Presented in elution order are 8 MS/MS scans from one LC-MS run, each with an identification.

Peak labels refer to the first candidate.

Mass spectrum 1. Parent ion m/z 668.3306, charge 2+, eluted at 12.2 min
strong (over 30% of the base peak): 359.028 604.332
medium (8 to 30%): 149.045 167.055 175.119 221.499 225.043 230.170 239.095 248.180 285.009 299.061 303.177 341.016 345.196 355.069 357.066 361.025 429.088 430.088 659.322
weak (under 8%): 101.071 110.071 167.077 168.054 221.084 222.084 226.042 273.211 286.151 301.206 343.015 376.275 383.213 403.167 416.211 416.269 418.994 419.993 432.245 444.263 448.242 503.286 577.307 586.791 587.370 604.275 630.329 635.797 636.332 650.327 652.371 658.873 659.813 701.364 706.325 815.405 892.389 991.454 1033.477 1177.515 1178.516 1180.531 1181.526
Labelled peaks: 175.119 -> y_1 +R, 303.177 -> y_2 +Q, 706.325 -> y_5 +ANW[+31.9898], 892.389 -> y_7 +GE, 991.454 -> y_8 +V, 345.196 -> b_1 +[+229.1629]-D, 444.263 -> b_2 +V, 630.329 -> b_4 +GE, 701.364 -> b_5 +A, 815.405 -> b_6 +N, 1033.477 -> b_7 +W[+31.9898], 286.151 -> y_2-NH3, 416.269 -> a_2, 659.322 -> prec-H2O++, 659.813 -> prec-NH3++, 101.071 -> imm. Q, 230.170 -> cleaved tag
Putative IDs:
1) [+229.1629]-DVGEANW[+31.9898]QR (confidence 0.90)
Theoretical neutral mass: 1334.6418 Da; Matched intensity: 18%; Bonds covered: 7 of 8; Order not shown by the fragments: G3-E4

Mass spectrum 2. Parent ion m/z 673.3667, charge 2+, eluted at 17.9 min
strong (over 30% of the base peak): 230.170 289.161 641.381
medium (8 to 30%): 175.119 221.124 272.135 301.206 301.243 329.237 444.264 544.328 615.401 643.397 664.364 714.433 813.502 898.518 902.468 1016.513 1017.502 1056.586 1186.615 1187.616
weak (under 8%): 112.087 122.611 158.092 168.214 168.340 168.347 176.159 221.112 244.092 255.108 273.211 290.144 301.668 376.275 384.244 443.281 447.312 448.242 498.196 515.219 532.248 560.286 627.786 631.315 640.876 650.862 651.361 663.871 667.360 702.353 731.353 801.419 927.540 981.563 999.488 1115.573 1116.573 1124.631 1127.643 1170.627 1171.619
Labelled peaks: 175.119 -> y_1 +R, 289.161 -> y_2 +N, 532.248 -> y_4 +NE, 631.315 -> y_5 +V, 702.353 -> y_6 +A, 801.419 -> y_7 +V, 902.468 -> y_8 +T, 1016.513 -> y_9 +N, 329.237 -> b_1 +[+229.1629]-V, 443.281 -> b_2 +N, 544.328 -> b_3 +T, 643.397 -> b_4 +V, 714.433 -> b_5 +A, 813.502 -> b_6 +V, 927.540 -> b_7 +N, 1056.586 -> b_8 +E, 1170.627 -> b_9 +N, 158.092 -> y_1-NH3, 272.135 -> y_2-NH3, 515.219 -> y_4-NH3, 999.488 -> y_9-NH3, 301.243 -> a_1, 615.401 -> a_4, 663.871 -> prec-H2O++, 664.364 -> prec-NH3++, 244.092 -> internal-NE, 112.087 -> imm. R-NH3, 230.170 -> cleaved tag
Putative IDs:
1) [+229.1629]-VNTVAVNENR picked at isotope +1 (confidence 0.90)
Theoretical neutral mass: 1343.7360 Da; Matched intensity: 54%; Bonds covered: 9 of 9; Order not shown by the fragments: none

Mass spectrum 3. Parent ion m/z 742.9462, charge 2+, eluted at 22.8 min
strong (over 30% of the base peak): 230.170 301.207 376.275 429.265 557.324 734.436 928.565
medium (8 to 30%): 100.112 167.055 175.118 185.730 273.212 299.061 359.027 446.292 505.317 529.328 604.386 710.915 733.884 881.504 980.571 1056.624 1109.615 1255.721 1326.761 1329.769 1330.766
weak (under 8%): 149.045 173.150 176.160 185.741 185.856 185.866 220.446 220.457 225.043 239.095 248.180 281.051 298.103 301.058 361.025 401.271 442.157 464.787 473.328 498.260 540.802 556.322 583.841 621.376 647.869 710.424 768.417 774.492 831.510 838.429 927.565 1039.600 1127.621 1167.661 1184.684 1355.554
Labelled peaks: 376.275 -> y_1 +K[+229.1629], 505.317 -> y_2 +E, 604.386 -> y_3 +V, 774.492 -> y_5 +GI, 831.510 -> y_6 +G, 928.565 -> y_7 +P, 464.787 -> y_7++, 1056.624 -> y_8 +Q, 1184.684 -> y_9 +Q, 301.207 -> b_1 +[+229.1629]-A, 429.265 -> b_2 +Q, 557.324 -> b_3 +Q, 768.417 -> b_6 +PGG, 881.504 -> b_7 +I, 980.571 -> b_8 +V, 1109.615 -> b_9 +E, 1039.600 -> y_8-NH3, 1167.661 -> y_9-NH3, 583.841 -> y_9-H2O++, 273.212 -> a_1, 401.271 -> a_2, 529.328 -> a_3, 734.436 -> prec-NH3++, 230.170 -> cleaved tag
Putative IDs:
1) [+229.1629]-AQQPGGIVEK[+229.1629] (confidence 0.99)
Theoretical neutral mass: 1483.8764 Da; Matched intensity: 64%; Bonds covered: 9 of 9; Order not shown by the fragments: none

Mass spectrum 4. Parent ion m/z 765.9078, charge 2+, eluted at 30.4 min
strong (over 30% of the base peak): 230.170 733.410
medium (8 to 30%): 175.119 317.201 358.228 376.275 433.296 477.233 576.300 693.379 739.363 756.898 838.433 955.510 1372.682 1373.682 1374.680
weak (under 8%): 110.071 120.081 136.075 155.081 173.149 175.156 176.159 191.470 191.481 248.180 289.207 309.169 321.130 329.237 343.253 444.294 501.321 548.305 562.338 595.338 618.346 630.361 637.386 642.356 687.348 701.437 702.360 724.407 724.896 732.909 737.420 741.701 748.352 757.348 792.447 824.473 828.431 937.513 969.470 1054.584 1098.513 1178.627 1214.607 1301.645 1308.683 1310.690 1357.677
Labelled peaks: 376.275 -> y_1 +K[+229.1629], 433.296 -> y_2 +G, 562.338 -> y_3 +E, 693.379 -> y_4 +M, 792.447 -> y_5 +V, 955.510 -> y_6 +Y, 1054.584 -> y_7 +V, 1214.607 -> y_8 +C[+57.0215], 317.201 -> b_1 +[+229.1629]-S, 477.233 -> b_2 +C[+57.0215], 576.300 -> b_3 +V, 739.363 -> b_4 +Y, 838.433 -> b_5 +V, 969.470 -> b_6 +M, 1098.513 -> b_7 +E, 289.207 -> a_1, 548.305 -> a_3, 756.898 -> prec-H2O++, 136.075 -> imm. Y, 230.170 -> cleaved tag
Putative IDs:
1) [+229.1629]-SC[+57.0215]VYVMEGK[+229.1629] (confidence 0.99)
Theoretical neutral mass: 1529.7988 Da; Matched intensity: 44%; Bonds covered: 8 of 8; Order not shown by the fragments: none

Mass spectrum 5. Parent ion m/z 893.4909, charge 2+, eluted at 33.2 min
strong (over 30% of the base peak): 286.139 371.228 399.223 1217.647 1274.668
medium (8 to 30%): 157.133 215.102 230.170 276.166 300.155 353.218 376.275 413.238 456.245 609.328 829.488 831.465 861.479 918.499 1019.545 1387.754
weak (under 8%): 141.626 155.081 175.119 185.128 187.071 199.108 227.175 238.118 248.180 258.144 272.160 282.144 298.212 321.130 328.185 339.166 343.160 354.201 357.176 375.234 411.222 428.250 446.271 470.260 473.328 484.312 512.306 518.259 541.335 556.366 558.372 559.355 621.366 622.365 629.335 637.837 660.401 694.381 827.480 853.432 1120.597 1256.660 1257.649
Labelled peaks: 175.119 -> y_1 +R, 276.166 -> y_2 +T, 375.234 -> y_3 +V, 446.271 -> y_4 +A, 559.355 -> y_5 +L, 660.401 -> y_6 +T, 831.465 -> y_8 +GN, 918.499 -> y_9 +S, 1019.545 -> y_10 +T, 1120.597 -> y_11 +T, 1217.647 -> y_12 +P, 609.328 -> y_12++, 1274.668 -> y_13 +G, 637.837 -> y_13++, 1387.754 -> y_14 +I, 694.381 -> y_14++, 215.102 -> b_2 +VD, 286.139 -> b_3 +A, 399.223 -> b_4 +I, 512.306 -> b_5 +I, 1256.660 -> y_13-H2O, 1257.649 -> y_13-NH3, 258.144 -> a_3, 371.228 -> a_4, 484.312 -> a_5, 155.081 -> internal-GP, 157.133 -> internal-AI-CO, 185.128 -> internal-AI, 187.071 -> internal-DA, 199.108 -> internal-PT, 227.175 -> internal-II, 272.160 -> internal-AVT, 298.212 -> internal-AII, 300.155 -> internal-DAI, 357.176 -> internal-GPTT, 413.238 -> internal-DAII
Putative IDs:
1) VDAIIGPTTSGNTLAVTR (confidence 0.99)
Theoretical neutral mass: 1784.9632 Da; Matched intensity: 77%; Bonds covered: 15 of 17; Order not shown by the fragments: V1-D2, G11-N12

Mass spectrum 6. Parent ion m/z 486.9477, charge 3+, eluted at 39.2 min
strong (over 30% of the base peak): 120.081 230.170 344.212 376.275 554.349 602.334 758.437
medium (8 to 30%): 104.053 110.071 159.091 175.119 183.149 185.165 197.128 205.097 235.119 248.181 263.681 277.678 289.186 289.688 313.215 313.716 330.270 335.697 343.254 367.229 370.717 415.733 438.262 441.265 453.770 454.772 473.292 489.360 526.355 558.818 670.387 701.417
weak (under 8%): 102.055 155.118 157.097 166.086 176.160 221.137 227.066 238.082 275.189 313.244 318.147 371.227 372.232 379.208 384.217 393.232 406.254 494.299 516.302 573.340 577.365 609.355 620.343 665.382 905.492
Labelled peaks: 376.275 -> y_1 +K[+229.1629], 473.292 -> y_2 +D[-18.0106], 602.334 -> y_3 +E, 905.492 -> y_6 +FGV, 344.212 -> b_1 +[+229.1629]-N, 441.265 -> b_2 +P, 554.349 -> b_3 +L, 701.417 -> b_4 +F, 758.437 -> b_5 +G, 526.355 -> a_3, 157.097 -> internal-GV, 205.097 -> internal-FG, 227.066 -> internal-ED[-18.0106], 102.055 -> imm. E, 120.081 -> imm. F, 230.170 -> cleaved tag
Putative IDs:
1) [+229.1629]-NPLFGVED[-18.0106]K[+229.1629] (confidence 0.85)
Theoretical neutral mass: 1457.8284 Da; Matched intensity: 54%; Bonds covered: 8 of 8; Order not shown by the fragments: none

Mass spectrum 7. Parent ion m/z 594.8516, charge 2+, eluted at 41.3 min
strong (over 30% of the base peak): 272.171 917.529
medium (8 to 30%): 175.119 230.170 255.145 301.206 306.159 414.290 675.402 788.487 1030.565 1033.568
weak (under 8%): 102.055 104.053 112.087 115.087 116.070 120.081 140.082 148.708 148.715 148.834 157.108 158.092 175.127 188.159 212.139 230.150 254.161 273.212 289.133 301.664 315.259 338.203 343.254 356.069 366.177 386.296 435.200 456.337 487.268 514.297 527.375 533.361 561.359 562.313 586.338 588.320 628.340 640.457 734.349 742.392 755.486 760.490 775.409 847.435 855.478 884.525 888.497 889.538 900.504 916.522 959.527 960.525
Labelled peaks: 175.119 -> y_1 +R, 272.171 -> y_2 +P, 514.297 -> y_4 +LE, 628.340 -> y_5 +N, 775.409 -> y_6 +F, 888.497 -> y_7 +L, 301.206 -> b_1 +[+229.1629]-A, 414.290 -> b_2 +L, 561.359 -> b_3 +F, 675.402 -> b_4 +N, 788.487 -> b_5 +L, 917.529 -> b_6 +E, 157.108 -> y_1-H2O, 158.092 -> y_1-NH3, 254.161 -> y_2-H2O, 255.145 -> y_2-NH3, 306.159 -> y_5-NH3++, 900.504 -> b_6-NH3, 273.212 -> a_1, 386.296 -> a_2, 533.361 -> a_3, 760.490 -> a_5, 889.538 -> a_6, 586.338 -> prec-NH3++, 102.055 -> imm. E, 112.087 -> imm. R-NH3, 120.081 -> imm. F, 230.170 -> cleaved tag
Putative IDs:
1) [+229.1629]-ALFNLEPR (confidence 0.99)
Theoretical neutral mass: 1187.6865 Da; Matched intensity: 75%; Bonds covered: 7 of 7; Order not shown by the fragments: none

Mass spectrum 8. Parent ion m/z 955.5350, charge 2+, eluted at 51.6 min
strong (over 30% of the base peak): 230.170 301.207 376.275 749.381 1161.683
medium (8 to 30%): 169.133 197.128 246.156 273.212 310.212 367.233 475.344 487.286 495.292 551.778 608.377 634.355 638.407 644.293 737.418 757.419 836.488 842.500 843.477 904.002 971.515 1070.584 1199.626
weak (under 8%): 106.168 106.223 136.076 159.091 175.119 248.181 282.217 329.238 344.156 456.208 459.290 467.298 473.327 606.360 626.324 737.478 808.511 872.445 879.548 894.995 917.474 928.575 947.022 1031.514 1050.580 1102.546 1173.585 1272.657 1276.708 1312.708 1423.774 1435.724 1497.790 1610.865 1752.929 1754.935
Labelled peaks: 376.275 -> y_1 +K[+229.1629], 475.344 -> y_2 +V, 638.407 -> y_3 +Y, 737.478 -> y_4 +V, 808.511 -> y_5 +A, 879.548 -> y_6 +A, 1161.683 -> y_9 +PAN, 1276.708 -> y_10 +D, 1423.774 -> y_11 +F, 301.207 -> b_1 +[+229.1629]-A, 487.286 -> b_2 +W, 634.355 -> b_3 +F, 749.381 -> b_4 +D, 917.474 -> b_6 +PA, 1031.514 -> b_7 +N, 1102.546 -> b_8 +A, 1173.585 -> b_9 +A, 1272.657 -> b_10 +V, 1435.724 -> b_11 +Y, 273.212 -> a_1, 459.290 -> a_2, 606.360 -> a_3, 947.022 -> prec-NH3++, 136.076 -> imm. Y, 159.091 -> imm. W, 230.170 -> cleaved tag
Putative IDs:
1) [+229.1629]-AWFDPANAAVYVK[+229.1629] (confidence 0.99)
Theoretical neutral mass: 1909.0504 Da; Matched intensity: 56%; Bonds covered: 11 of 12; Order not shown by the fragments: P5-A6

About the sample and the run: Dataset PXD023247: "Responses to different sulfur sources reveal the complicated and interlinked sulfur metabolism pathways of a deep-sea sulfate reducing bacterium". Source species: Oceanidesulfovibrio marinus. Conditions of this sample: run type: fraction series; strain: CS1; material: cells. Cleaved with trypsin. Peptides were fragmented with HCD and the spectra were recorded on Q Exactive Plus.